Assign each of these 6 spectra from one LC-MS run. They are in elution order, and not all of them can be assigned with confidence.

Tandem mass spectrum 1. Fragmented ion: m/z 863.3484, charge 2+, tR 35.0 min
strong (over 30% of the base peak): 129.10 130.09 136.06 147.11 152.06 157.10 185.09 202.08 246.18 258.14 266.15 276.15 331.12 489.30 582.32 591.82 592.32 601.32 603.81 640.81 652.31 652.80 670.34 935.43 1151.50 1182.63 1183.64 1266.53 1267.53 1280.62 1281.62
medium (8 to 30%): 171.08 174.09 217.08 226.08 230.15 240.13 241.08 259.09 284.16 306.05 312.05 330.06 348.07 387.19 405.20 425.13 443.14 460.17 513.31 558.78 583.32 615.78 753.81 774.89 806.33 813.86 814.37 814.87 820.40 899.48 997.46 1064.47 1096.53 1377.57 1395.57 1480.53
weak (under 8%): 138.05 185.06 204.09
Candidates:
  NSQ[Deamidated]EDSEDSEDKDVK, probability 0.90
  N[Deamidated]SQEDSEDSEDKDVK, probability 0.05
Same sequence; the site is what is uncertain.
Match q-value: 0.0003
Measured neutral mass: 1724.682 Da
Ion assignments for the first candidate: 147.11 = y1; 246.18 = y2; 489.30 = y4; 820.40 = y7; 935.43 = y8; 1064.47 = y9; 1151.50 = y10; 1266.53 = y11; 1395.57 = y12; 806.33 = y14++; 202.08 = b2; 331.12 = b3; 460.17 = b4; 1480.53 = b13; 129.10 = y1-H2O; 130.09 = y1-NH3; 1377.57 = y12-H2O; 185.06 = b2-NH3; 443.14 = b4-NH3; 174.09 = a2; 1267.53 = y11 iso1

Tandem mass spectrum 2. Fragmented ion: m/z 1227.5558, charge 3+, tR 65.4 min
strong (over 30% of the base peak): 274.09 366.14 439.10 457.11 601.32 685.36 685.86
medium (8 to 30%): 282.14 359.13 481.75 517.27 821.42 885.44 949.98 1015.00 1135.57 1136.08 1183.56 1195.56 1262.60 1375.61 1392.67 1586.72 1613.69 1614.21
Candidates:
  EVAENQQNQS[Phospho]SDLEEEKGSQPAPAAESQSSLRR with an M+1 precursor, probability 0.30
  EVAENQQNQSS[Phospho]DLEEEKGSQPAPAAESQSSLRR with an M+1 precursor, probability 0.25
Same sequence; the site is what is uncertain.
Measured neutral mass: 3679.646 Da (M+1 peak)
Ion assignments for the first candidate: 481.75 = y8++; 517.27 = y9++; 601.32 = y11++; 685.36 = y13++; 821.42 = y16++; 949.98 = y18++; 1135.57 = y21++; 1375.61 = y25-NH3++; 282.14 = b3-H2O; 685.86 = y13++ iso1; 1136.08 = y21++ iso1

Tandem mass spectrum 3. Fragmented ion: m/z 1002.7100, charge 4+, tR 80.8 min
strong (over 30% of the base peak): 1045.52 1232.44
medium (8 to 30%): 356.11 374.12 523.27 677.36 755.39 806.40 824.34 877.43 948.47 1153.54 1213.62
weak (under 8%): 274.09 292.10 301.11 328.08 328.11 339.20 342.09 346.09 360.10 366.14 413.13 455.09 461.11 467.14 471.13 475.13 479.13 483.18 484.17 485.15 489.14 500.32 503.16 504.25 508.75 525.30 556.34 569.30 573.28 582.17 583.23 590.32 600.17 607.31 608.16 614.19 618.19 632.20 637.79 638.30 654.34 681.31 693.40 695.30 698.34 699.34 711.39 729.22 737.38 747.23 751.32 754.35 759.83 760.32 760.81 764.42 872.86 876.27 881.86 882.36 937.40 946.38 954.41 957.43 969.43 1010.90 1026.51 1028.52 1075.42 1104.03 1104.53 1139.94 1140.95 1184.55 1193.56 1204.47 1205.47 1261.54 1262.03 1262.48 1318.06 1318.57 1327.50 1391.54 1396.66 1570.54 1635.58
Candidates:
  EKPKEVAEN[Deamidated]QQNQS[Phospho]SDLEEEKGSQPAPAAESQSSLR with an M+1 precursor, probability 0.50
  EKPKEVAENQQNQSSDLEEEKGS[Phospho]QPAPAAESQSSLR with an M+2 precursor, probability 0.10
  EKPKEVAENQQNQSS[Phospho]DLEEEKGSQPAPAAESQSSLR with an M+2 precursor, probability 0.10
  EKPKEVAENQQN[Deamidated]QS[Phospho]SDLEEEKGSQPAPAAESQSSLR with an M+1 precursor, probability 0.05
Measured neutral mass: 4006.811 Da (M+1 peak)
Ion assignments for the first candidate: 590.32 = y5; 677.36 = y6; 806.40 = y7; 877.43 = y8; 948.47 = y9; 1045.52 = y10; 523.27 = y10++; 1213.62 = y12; 607.31 = y12++; 711.39 = b6; 1026.51 = b9; 1396.66 = b12; 1261.54 = b21++; 693.40 = b6-H2O; 764.42 = b7-H2O; 754.35 = b13-NH3++; 525.30 = int. PKEVA; 654.34 = int. PKEVAE

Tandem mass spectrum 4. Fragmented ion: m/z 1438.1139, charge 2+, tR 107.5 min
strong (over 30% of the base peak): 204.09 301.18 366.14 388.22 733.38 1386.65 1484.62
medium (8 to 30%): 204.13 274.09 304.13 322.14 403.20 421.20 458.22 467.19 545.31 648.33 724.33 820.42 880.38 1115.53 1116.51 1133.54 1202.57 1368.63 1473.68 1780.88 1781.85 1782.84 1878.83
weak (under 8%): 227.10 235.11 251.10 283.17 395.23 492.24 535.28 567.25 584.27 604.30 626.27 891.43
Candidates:
  AYSYVASSS[Phospho]PPLSPSS[Phospho]PSESPTFSPGK with an M+1 precursor, probability 0.55
  AYSYVAS[Phospho]SSPPLSPSS[Phospho]PSESPTFSPGK with an M+1 precursor, probability 0.25
  AYSYVASS[Phospho]SPPLSPSS[Phospho]PSESPTFSPGK with an M+1 precursor, probability 0.10
Same sequence; the site is what is uncertain.
Measured neutral mass: 2874.213 Da (M+1 peak)
Ion assignments for the first candidate: 204.13 = y2; 301.18 = y3; 388.22 = y4; 535.28 = y5; 733.38 = y7; 820.42 = y8; 1133.54 = y11; 1484.62 = y14; 1878.83 = y18; 235.11 = b2; 322.14 = b3; 584.27 = b5; 283.17 = y3-H2O; 1115.53 = y11-H2O; 1116.51 = y11-NH3; 1202.57 = y12-H3PO4; 1386.65 = y14-H3PO4; 1473.68 = y15-H3PO4; 1780.88 = y18-H3PO4; 304.13 = b3-H2O; 467.19 = b4-H2O; 724.33 = b7-H2O; 251.10 = int. YS; 395.23 = int. PPLS; 421.20 = int. SYVA

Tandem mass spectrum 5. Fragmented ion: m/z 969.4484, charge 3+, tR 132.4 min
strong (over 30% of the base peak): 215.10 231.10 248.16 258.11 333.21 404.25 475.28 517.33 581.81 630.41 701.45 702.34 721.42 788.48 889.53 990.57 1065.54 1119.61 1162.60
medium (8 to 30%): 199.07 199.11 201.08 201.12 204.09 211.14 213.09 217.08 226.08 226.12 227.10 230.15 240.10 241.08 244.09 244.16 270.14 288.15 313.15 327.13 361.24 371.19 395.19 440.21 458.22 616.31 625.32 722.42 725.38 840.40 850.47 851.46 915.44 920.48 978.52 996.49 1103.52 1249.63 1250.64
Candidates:
  TSSLS[Phospho]PGLNTSNGDGSETETTSAILASVK with an M+2 precursor, probability 0.20
  T[Phospho]SSLSPGLN[Deamidated]TSNGDGSETETTSAILASVK with an M+1 precursor, probability 0.15
  TSS[Phospho]LSPGLNTSNGDGSETETTSAILASVK with an M+2 precursor, probability 0.10
  T[Phospho]SSLSPGLNTSN[Deamidated]GDGSETETTSAILASVK with an M+1 precursor, probability 0.10
Measured neutral mass: 2905.323 Da (M+2 peak)
Ion assignments for the first candidate: 333.21 = y3; 404.25 = y4; 517.33 = y5; 630.41 = y6; 701.45 = y7; 788.48 = y8; 889.53 = y9; 990.57 = y10; 1119.61 = y11; 258.11 = b3-H2O; 371.19 = b4-H2O; 458.22 = b5-H3PO4; 725.38 = b8-H3PO4; 270.14 = int. SSL-H2O; 288.15 = int. SSL

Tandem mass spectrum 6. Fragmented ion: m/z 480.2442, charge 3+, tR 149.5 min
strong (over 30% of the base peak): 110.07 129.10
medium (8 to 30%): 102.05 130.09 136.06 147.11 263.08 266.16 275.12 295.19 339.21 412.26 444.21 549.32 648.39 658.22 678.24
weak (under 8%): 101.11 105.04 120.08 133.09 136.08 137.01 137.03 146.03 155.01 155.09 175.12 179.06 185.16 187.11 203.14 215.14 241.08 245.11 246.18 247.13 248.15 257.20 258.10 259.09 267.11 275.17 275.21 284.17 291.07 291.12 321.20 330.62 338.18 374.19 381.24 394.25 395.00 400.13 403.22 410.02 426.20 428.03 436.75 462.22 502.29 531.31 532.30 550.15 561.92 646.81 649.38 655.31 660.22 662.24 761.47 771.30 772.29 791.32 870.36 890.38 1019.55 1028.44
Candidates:
  H[Oxidation]HEEEIVHHKK, probability 0.25
  HH[Oxidation]EEEIVHHKK, probability 0.20
Same sequence; the site is what is uncertain.
Measured neutral mass: 1437.711 Da
Ion assignments for the first candidate: 147.11 = y1; 275.21 = y2; 412.26 = y3; 549.32 = y4; 275.17 = y4++; 648.39 = y5; 761.47 = y6; 381.24 = y6++; 1019.55 = y8; 291.12 = b2; 678.24 = b5; 791.32 = b6; 890.38 = b7; 646.81 = b10++; 129.10 = y1-H2O; 130.09 = y1-NH3; 257.20 = y2-H2O; 394.25 = y3-H2O; 531.31 = y4-H2O; 436.75 = y7-H2O++; 330.62 = b5-H2O++; 241.08 = int. EE-H2O; 247.13 = int. HH-CO; 259.09 = int. EE; 266.16 = int. HK; 267.11 = int. HE; 275.12 = int. HH; 374.19 = int. VHH; 403.22 = int. HHK; 502.29 = int. VHHK; 101.11 = imm K; 102.05 = imm E; 110.07 = imm H

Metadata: The study covers Macaca mulatta and Rattus norvegicus. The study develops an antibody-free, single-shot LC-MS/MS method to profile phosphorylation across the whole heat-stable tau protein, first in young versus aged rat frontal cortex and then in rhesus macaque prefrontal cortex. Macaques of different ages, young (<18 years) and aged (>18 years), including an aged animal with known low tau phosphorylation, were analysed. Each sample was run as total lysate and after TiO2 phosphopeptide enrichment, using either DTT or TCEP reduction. Heat-stable (boiled, high salt, beta-mercaptoethanol) brain lysate; DTT or TCEP reduction, iodoacetamide alkylation, trypsin digestion, C18 desalting; total or TiO2-enriched phosphopeptides; nanoAcquity C18 140 min gradient, Q Exactive Plus, top-20 DDA HCD. The sample: material: dorsolateral prefrontal cortex; time: 19.5 years of age; age group: aged, low tau phosphorylation; extract: heat-stable fraction, TiO2 phosphopeptide enrichment. Digested with trypsin.